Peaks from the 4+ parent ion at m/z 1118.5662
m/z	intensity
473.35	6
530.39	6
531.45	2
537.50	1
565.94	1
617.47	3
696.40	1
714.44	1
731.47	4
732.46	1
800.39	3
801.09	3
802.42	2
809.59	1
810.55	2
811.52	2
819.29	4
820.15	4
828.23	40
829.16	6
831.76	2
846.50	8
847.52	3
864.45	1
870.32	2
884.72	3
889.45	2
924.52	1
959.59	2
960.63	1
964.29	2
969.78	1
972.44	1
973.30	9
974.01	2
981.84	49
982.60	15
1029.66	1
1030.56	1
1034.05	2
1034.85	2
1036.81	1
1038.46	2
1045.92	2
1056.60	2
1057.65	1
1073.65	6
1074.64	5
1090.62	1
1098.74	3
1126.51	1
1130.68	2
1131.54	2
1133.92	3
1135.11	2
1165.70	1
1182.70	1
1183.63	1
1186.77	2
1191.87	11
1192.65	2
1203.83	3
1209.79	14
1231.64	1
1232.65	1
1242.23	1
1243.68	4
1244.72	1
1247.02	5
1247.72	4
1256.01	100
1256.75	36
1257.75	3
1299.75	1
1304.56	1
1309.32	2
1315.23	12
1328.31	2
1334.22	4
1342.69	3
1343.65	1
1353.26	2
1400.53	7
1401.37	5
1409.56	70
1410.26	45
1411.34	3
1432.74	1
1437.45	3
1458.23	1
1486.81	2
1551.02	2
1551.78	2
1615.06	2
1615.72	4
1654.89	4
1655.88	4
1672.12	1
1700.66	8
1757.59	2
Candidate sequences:
1) [+229.1629]-NSQQDLNTPDTRPAGLEEADQPPLPGEQGINLDNSGPK[+229.1629] (0.99)
Modified residues: a TMT 6/10/11-plex tag on the N-terminus and a TMT 6/10/11-plex tag on K38 | Chemical formula: C183[13C]8H306N52[15N]2O69 | Intensity explained: 58% | Bond coverage: 17 of 37 | Species: Homo sapiens
Fragment ions: 473.35 [y2], 530.39 [y3], 531.45 [y3 isotope], 617.47 [y4], 731.47 [y5], 732.46 [y5 isotope], 800.39 [b12(2+)], 802.42 [b5], 828.23 [y14(2+)], 846.50 [y6], 847.52 [y6 isotope], 959.59 [y7], 960.63 [y7 isotope], 981.84 [y17(2+)], 1073.65 [y8], 1074.64 [y8 isotope], 1098.74 [b18(2+)], 1130.68 [b8], 1131.54 [b8 isotope], 1191.87 [b20(2+)], 1243.68 [y10], 1244.72 [y10 isotope], 1256.01 [b21(2+)], 1315.23 [y23-H2O(2+)], 1342.69 [b10], 1343.65 [b10 isotope], 1409.56 [b24(2+)], 1551.02 [b27(2+)], 1615.06 [b28(2+)], 1654.89 [y14], 1655.88 [y14 isotope]

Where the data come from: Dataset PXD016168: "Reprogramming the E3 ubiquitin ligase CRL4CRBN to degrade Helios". This one is from Homo sapiens. Experimental condition: run type: fraction series; strain: Jurkat; material: cells; health: T-cell acute lymphoblastic leukemia cell line; time: 4 hours; tmt channels: vehicle (DMSO) x3, ALV1 1 µM, ALV2 1 µM; fraction: 10. The peptides come from proteins digested with trypsin. Instrument: Orbitrap Fusion Lumos (fragmentation by CID). Fragment tolerance: 0.5 m/z.